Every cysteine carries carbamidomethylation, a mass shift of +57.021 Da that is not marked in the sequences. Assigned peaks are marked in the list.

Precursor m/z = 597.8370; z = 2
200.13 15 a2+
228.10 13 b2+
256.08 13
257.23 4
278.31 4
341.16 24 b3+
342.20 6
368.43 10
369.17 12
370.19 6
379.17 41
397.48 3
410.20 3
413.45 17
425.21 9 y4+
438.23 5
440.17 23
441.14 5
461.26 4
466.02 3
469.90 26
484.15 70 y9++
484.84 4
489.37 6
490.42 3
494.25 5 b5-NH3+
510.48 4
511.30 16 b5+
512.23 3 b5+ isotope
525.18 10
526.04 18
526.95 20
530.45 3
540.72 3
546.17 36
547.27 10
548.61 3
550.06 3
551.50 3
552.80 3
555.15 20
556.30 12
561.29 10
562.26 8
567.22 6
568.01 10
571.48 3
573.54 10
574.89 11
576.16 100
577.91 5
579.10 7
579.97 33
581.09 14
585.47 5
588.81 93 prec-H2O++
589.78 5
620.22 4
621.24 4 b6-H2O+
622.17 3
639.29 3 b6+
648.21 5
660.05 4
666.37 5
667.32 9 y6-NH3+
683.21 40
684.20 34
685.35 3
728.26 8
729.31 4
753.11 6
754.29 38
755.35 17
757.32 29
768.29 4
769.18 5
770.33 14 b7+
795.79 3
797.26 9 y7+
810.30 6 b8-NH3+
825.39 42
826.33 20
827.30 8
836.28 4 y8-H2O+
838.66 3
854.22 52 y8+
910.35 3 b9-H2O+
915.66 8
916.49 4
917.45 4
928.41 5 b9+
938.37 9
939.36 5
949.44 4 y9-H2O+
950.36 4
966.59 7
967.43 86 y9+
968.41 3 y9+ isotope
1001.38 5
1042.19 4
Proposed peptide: NIIGLQMGTNK[Label:13C(6)]
Conf.: 99%
PTMs: a heavy SILAC label on K11; Molecular formula: C44[13C]6H89N15O16S; Theoretical neutral mass: 1193.6534 Da; Intensity explained: 33%; Bonds covered: 7 of 10; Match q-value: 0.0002; Source protein: Calponin-1 (Cnn1, Q08091); Taxon: Mus musculus; Observed mass: 1193.659 Da

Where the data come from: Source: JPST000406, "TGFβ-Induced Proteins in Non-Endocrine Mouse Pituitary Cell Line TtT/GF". Species sampled: Mus musculus. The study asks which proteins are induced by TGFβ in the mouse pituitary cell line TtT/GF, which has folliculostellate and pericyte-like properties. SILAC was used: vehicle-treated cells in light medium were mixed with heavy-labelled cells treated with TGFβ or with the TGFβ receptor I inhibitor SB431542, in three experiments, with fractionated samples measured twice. Digestion was done with trypsin. Instrument | LTQ Orbitrap. Fragment m/z values are accurate only to about 0.5.